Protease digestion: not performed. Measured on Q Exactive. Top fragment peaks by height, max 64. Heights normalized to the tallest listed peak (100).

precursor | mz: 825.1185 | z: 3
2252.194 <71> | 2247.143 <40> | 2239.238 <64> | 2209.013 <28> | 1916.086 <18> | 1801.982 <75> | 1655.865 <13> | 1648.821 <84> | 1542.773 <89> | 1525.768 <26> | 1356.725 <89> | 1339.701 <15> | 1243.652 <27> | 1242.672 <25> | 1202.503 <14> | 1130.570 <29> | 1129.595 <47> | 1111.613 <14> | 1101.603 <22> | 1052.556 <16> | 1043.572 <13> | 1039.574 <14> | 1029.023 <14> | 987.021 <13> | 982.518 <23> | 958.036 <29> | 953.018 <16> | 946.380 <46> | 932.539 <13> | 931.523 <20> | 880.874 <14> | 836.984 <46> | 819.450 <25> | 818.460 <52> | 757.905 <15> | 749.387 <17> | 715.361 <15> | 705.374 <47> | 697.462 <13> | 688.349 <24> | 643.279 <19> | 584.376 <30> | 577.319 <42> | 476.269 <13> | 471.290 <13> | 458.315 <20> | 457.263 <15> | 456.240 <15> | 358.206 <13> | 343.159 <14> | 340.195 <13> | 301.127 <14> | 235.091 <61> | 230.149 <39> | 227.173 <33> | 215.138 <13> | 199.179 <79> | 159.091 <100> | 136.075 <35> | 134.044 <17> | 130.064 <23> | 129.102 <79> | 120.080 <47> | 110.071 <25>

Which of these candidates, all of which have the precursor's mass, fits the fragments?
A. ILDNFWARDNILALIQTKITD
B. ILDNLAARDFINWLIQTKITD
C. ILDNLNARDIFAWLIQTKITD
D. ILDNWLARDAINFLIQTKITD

Select B (ILDNLAARDFINWLIQTKITD). The b and y ion matches total 11 for A, 16 for B, 13 for C and 11 for D.

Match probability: 99%
Explained peaks: imm F 120.08, y_1 134.04, imm W 159.09, a_2 199.18, int(IT) 215.14, b_2 227.17, int(TK) 230.15, y_2 235.09, int(NW) 301.13, int(QTK-18) 340.20, int(LDN) 343.16, int(QTK) 358.21, b_4 456.24, y_8-18^2 457.26, int(IQTK) 471.29, y_4 476.27, y_5 577.32, y_6-17 688.35, y_6 705.37, y_7 818.46, precursor-17^3 819.45, y_8 931.52, y_16^2 953.02, b_9 982.52, a_10 1101.60, b_19-17^2 1111.61, b_10 1129.60, b_11 1242.67, b_12-17 1339.70, b_12 1356.73, b_13-17 1525.77, b_13 1542.77, b_14 1655.87, b_19 2239.24, y_19 2247.14